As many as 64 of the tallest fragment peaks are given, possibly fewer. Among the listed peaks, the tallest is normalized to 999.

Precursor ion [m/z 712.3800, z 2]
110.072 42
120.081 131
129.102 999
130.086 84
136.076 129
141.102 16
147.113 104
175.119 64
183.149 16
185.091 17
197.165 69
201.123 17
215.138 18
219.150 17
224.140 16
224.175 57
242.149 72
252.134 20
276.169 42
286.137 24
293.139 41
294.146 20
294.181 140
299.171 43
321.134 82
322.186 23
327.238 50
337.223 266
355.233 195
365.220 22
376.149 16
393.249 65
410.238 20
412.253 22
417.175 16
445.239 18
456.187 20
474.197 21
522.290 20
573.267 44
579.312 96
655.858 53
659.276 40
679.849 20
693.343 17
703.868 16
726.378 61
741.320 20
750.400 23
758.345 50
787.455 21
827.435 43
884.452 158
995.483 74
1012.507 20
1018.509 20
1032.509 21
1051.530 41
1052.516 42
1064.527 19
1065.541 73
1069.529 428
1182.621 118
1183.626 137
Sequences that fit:
* (ac)-AKIGQGTFGEVFK 99%
Formula: C66H102N16O19 | Calculated monoisotopic mass: 1422.7507 Da | Precursor error: -3.7 ppm | Share of listed intensity explained: 74% | Backbone bonds with an ion: 12 of 12 | From protein: Cyclin-dependent kinase 9 (CDK9, P50750) | Organism: Homo sapiens | Precursor neutral mass: 1422.745 Da
Marked peaks:
110.072 42 ?
120.081 131 Imm-F
129.102 999 y1-H2O
130.086 84 y1-NH3
136.076 129 ?
141.102 16 ?
147.113 104 y1
175.119 64 ?
183.149 16 ?
185.091 17 ?
197.165 69 ?
201.123 17 ?
215.138 18 ?
219.150 17 ?
224.140 16 b2-H2O
224.175 57 ?
242.149 72 b2
252.134 20 ?
276.169 42 y2-H2O
286.137 24 int. GEV
293.139 41 ?
294.146 20 ?
294.181 140 y2
299.171 43 b6++
321.134 82 ?
322.186 23 ?
327.238 50 a3
337.223 266 b3-H2O
355.233 195 b3
365.220 22 ?
376.149 16 ?
393.249 65 y3
410.238 20 ?
412.253 22 b4
417.175 16 ?
445.239 18 ?
456.187 20 ?
474.197 21 ?
522.290 20 y4
573.267 44 ?
579.312 96 y5
655.858 53 y12++
659.276 40 ?
679.849 20 ?
693.343 17 ?
703.868 16 parent-NH3++
726.378 61 y6
741.320 20 ?
750.400 23 ?
758.345 50 ?
787.455 21 ?
827.435 43 y7
884.452 158 y8
995.483 74 y9-NH3
1012.507 20 y9
1018.509 20 ?
1032.509 21 ?
1051.530 41 ?
1052.516 42 ?
1064.527 19 ?
1065.541 73 ?
1069.529 428 y10
1182.621 118 y11
1183.626 137 y11 iso1

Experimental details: Origin (species): Homo sapiens. Frag. method: HCD.